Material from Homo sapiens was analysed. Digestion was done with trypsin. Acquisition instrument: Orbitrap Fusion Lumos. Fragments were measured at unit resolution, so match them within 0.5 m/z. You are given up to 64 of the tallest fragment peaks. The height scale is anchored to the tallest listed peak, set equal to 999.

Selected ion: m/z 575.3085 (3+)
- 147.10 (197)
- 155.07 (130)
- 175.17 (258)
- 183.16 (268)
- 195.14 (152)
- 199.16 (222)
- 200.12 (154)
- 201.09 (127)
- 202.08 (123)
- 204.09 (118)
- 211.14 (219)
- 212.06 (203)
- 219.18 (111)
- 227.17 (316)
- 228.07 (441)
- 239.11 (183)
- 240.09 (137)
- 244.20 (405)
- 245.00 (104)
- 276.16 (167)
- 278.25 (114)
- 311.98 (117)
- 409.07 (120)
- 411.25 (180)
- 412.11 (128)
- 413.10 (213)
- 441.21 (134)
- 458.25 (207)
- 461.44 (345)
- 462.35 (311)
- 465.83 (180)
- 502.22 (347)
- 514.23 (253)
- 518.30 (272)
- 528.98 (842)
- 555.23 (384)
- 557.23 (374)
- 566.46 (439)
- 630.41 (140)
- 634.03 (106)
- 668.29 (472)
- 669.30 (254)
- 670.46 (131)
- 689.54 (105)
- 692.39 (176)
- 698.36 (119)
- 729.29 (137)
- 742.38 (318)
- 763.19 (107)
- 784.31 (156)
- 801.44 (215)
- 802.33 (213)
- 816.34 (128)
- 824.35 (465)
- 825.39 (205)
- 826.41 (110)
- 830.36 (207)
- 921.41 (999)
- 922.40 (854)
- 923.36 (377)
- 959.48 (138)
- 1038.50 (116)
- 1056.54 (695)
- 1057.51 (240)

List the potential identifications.
KEAEPIPETVKPEEK, probability 0.99

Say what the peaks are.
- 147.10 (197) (y1)
- 155.07 (130) (unassigned)
- 175.17 (258) (unassigned)
- 183.16 (268) (unassigned)
- 195.14 (152) (unassigned)
- 199.16 (222) (unassigned)
- 200.12 (154) (unassigned)
- 201.09 (127) (unassigned)
- 202.08 (123) (unassigned)
- 204.09 (118) (unassigned)
- 211.14 (219) (unassigned)
- 212.06 (203) (unassigned)
- 219.18 (111) (unassigned)
- 227.17 (316) (unassigned)
- 228.07 (441) (unassigned)
- 239.11 (183) (unassigned)
- 240.09 (137) (unassigned)
- 244.20 (405) (unassigned)
- 245.00 (104) (unassigned)
- 276.16 (167) (y2)
- 278.25 (114) (b5^2+)
- 311.98 (117) (unassigned)
- 409.07 (120) (unassigned)
- 411.25 (180) (unassigned)
- 412.11 (128) (unassigned)
- 413.10 (213) (unassigned)
- 441.21 (134) (b4-NH3)
- 458.25 (207) (b4)
- 461.44 (345) (unassigned)
- 462.35 (311) (unassigned)
- 465.83 (180) (unassigned)
- 502.22 (347) (y4)
- 514.23 (253) (unassigned)
- 518.30 (272) (unassigned)
- 528.98 (842) (y9^2+)
- 555.23 (384) (b5)
- 557.23 (374) (unassigned)
- 566.46 (439) (unassigned)
- 630.41 (140) (y5)
- 634.03 (106) (y11^2+)
- 668.29 (472) (b6)
- 669.30 (254) (b6 M+1)
- 670.46 (131) (unassigned)
- 689.54 (105) (unassigned)
- 692.39 (176) (unassigned)
- 698.36 (119) (y12^2+)
- 729.29 (137) (y6)
- 742.38 (318) (unassigned)
- 763.19 (107) (unassigned)
- 784.31 (156) (unassigned)
- 801.44 (215) (unassigned)
- 802.33 (213) (unassigned)
- 816.34 (128) (unassigned)
- 824.35 (465) (unassigned)
- 825.39 (205) (unassigned)
- 826.41 (110) (unassigned)
- 830.36 (207) (y7)
- 921.41 (999) (unassigned)
- 922.40 (854) (unassigned)
- 923.36 (377) (unassigned)
- 959.48 (138) (y8)
- 1038.50 (116) (unassigned)
- 1056.54 (695) (y9)
- 1057.51 (240) (y9 M+1)